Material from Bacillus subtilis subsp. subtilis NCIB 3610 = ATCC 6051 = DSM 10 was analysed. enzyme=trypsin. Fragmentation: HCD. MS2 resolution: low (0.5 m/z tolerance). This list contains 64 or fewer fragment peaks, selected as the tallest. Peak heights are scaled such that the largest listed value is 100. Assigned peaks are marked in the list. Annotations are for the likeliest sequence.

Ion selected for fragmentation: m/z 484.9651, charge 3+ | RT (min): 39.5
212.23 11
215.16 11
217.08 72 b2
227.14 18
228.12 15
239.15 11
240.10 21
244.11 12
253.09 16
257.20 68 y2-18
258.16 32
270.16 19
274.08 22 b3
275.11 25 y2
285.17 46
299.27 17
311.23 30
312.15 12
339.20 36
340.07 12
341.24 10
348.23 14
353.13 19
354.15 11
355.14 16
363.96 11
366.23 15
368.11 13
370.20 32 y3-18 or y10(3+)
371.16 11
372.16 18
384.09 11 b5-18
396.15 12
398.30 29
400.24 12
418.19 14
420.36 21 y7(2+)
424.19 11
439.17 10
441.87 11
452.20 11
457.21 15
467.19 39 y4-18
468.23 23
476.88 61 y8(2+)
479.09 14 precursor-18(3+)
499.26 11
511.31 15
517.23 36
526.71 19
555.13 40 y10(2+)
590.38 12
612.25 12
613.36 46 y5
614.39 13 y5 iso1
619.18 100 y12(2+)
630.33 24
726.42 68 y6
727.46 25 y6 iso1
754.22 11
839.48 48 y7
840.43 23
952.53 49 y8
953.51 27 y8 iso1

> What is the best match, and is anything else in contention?
  SEGAGVLIIKPLQK: 0.99